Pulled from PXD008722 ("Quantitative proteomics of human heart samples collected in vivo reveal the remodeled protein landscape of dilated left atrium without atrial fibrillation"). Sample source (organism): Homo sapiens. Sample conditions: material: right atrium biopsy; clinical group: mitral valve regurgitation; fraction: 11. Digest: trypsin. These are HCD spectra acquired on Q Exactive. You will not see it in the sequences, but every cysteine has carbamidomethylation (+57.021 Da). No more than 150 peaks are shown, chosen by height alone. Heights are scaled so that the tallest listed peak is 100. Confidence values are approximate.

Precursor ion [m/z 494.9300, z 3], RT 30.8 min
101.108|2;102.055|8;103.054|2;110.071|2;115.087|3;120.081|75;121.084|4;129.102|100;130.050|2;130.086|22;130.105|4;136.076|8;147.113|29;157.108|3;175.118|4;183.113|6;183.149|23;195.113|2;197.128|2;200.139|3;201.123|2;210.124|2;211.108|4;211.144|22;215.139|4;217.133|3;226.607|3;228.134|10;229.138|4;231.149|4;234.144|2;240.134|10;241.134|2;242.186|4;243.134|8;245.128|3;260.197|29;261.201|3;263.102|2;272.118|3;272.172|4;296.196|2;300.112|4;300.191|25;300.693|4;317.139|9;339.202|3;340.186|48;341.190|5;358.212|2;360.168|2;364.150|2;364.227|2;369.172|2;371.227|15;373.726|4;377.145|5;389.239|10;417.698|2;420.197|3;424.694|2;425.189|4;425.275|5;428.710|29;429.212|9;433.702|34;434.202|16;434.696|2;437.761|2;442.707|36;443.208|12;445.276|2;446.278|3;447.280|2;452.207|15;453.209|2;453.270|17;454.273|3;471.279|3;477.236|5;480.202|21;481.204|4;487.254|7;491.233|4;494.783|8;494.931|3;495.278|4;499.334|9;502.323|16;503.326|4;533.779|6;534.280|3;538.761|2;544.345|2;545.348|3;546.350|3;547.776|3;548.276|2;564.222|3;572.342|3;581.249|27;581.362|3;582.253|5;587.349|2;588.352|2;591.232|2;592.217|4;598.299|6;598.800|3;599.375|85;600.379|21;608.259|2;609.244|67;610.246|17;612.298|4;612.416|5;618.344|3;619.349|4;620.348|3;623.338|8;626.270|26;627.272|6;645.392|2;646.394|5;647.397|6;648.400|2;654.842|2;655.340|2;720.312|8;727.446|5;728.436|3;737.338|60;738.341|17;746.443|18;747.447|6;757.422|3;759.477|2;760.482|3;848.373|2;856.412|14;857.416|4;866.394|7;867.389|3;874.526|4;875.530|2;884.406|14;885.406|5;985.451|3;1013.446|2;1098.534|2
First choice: RCYEKFPLELK
How sure: firm
Modifications: only the fixed ones
Calculated monoisotopic mass: 1481.7701 Da
Explained intensity: 77%
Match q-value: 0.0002
Source protein: LIM and senescent cell antigen-like-containing domain protein 2 (LIMS2, Q7Z4I7)
Location: 307-317
Measured neutral mass: 1481.768 Da
Stretches of unproven order: R1-C2
Fragment assignments:
immonium K	101.108
immonium E	102.055
immonium F	120.081
immonium F isotope	121.084
y1-H2O	129.102
y1-NH3	130.086
y1-H2O isotope	130.105
immonium Y	136.076
y1	147.113
internal-PL-CO	183.149
internal-PL	211.144
internal-LE-CO	215.139
internal-FP-CO	217.133
y2-H2O	242.186
internal-LE	243.134
internal-FP	245.128
y2	260.197
y2 isotope	261.201
b2-NH3	300.112
y5^2	300.191
y5^2 isotope	300.693
b2	317.139
internal-PLE	340.186
internal-PLE isotope	341.190
internal-FPL	358.212
b5-H2O^2	360.168
b5^2	369.172
y3-H2O	371.227
y6^2	373.726
y3	389.239
b6-H2O^2	433.702
b6-H2O^2 isotope	434.202
b6^2	442.707
b6^2 isotope	443.208
a3	452.207
a3 isotope	453.209
internal-PLEL	453.270
internal-PLEL isotope	454.273
b3	480.202
b3 isotope	481.204
internal-FPLE	487.254
b7^2	491.233
parent^3	494.931
y4	502.323
y4 isotope	503.326
b8^2	547.776
b8^2 isotope	548.276
a4	581.249
y5-H2O	581.362
a4 isotope	582.253
b4-H2O	591.232
b4-NH3	592.217
y5	599.375
y5 isotope	600.379
b4	609.244
b4 isotope	610.246
b9^2	612.298
y10-H2O^2	654.842
y10-H2O^2 isotope	655.340
b5-NH3	720.312
y6-H2O	728.436
b5	737.338
b5 isotope	738.341
y6	746.443
y6 isotope	747.447
a6	856.412
a6 isotope	857.416
b6-H2O	866.394
b6	884.406
b6 isotope	885.406